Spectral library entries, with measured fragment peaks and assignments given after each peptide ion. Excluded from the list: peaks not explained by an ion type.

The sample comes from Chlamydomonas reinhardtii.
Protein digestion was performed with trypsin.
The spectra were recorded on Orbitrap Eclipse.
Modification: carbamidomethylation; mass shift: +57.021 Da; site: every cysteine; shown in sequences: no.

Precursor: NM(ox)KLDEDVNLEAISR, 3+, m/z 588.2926
BEGIN PEAKS
575.315: 100 <y5>
446.272: 85 <y4>
802.441: 55 <y7>
688.399: 45 <y6>
862.361: 32 <b7>
538.240: 27 <b9 2+>
431.684: 22 <b7 2+>
375.236: 22 <y3>
961.428: 19 <b8>
481.219: 17 <b8 2+>
1075.472: 17 <b9>
173.128: 16 <internal-IS-CO>
262.085: 15 <b2>
262.151: 14 <y2>
201.123: 13 <internal-IS>
582.618: 12 <p-NH3 3+>
557.305: 12 <y5-H2O>
594.782: 11 <b10 2+>
618.292: 10 <b5>
175.119: 10 <y1>
785.416: 8 <y7-NH3>
228.134: 7 <internal-NL>
200.139: 7 <internal-NL-CO>
659.303: 7 <b11 2+>
529.727: 7 <b9-NH3 2+>
586.269: 6 <b10-NH3 2+>
650.789: 6 <b11-NH3 2+>
747.335: 6 <b6>
245.124: 6 <y2-NH3>
245.077: 6 <internal-DE>
798.363: 5 <b7-CH4SO>
503.264: 5 <b4>
214.119: 5 <internal-VN>
401.725: 5 <y7 2+>
243.134: 5 <b4-H2O 2+>
422.679: 4 <b7-H2O 2+>
472.213: 4 <b8-H2O 2+>
901.511: 4 <y8>
816.401: 4 <y14-NH3 2+>
END PEAKS
Confidence in the match: confident

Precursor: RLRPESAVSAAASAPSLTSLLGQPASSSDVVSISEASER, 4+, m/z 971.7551
BEGIN PEAKS
1132.620: 100 <b23 2+>
678.305: 76 <y6>
684.373: 73 <b14 2+>
878.421: 73 <y8>
977.489: 50 <y9>
1620.770: 41 <y16>
810.889: 36 <y16 2+>
983.540: 35 <b20 2+>
1040.082: 30 <b21 2+>
791.389: 22 <y7>
1454.262: 21 <b30 2+>
918.492: 19 <b19-NH3 2+>
1069.093: 19 <b22 2+ 13C>
545.221: 18 <internal-PASSSD>
391.193: 18 <y3>
1538.802: 18 <b32-NH3 2+>
591.273: 17 <y5>
832.956: 17 <b17 2+>
605.339: 17 <b12 2+>
693.723: 15 <b21 3+>
1404.728: 15 <b29 2+>
1191.584: 14 <y11>
1002.867: 14 <b31 3+>
1452.680: 14 <y14>
648.855: 14 <b13 2+>
462.231: 13 <y4>
1278.616: 13 <y12>
926.998: 13 <b19 2+>
1068.592: 13 <b22 2+>
1216.666: 12 <b25 2+>
570.323: 11 <b11 2+ 13C>
917.992: 11 <b19-H2O 2+>
883.985: 11 <b18 2+ 13C>
969.842: 11 <b30 3+>
1076.557: 10 <y10>
569.820: 9 <b11 2+>
256.129: 8 <internal-SAP>
883.479: 8 <b18 2+>
1365.648: 8 <y13>
534.301: 8 <b10 2+>
776.418: 7 <b16 2+>
967.502: 7 <p-NH3 4+>
END PEAKS
Confidence in the match: confident

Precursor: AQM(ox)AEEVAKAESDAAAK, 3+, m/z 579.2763
BEGIN PEAKS
768.864: 100 <y15 2+>
695.346: 45 <y14 2+>
200.103: 30 <b2>
762.363: 21 <y8>
736.865: 16 <y15-CH4SO 2+>
183.076: 15 <b2-NH3>
961.494: 12 <y10>
659.826: 10 <y13 2+>
555.598: 8 <y16 3+>
557.944: 8 <p-CH4SO 3+>
562.284: 7 <y6>
691.326: 7 <y7>
360.224: 6 <y4>
218.150: 6 <y2>
890.457: 6 <y9>
347.139: 6 <b3>
595.307: 6 <y12 2+>
445.733: 6 <y9 2+>
530.786: 5 <y11 2+>
200.139: 5 <y2-H2O>
330.129: 4 <internal-AEE>
824.380: 3 <y16-NH3 2+>
219.080: 3 <internal-M(ox)A>
END PEAKS
Confidence in the match: confident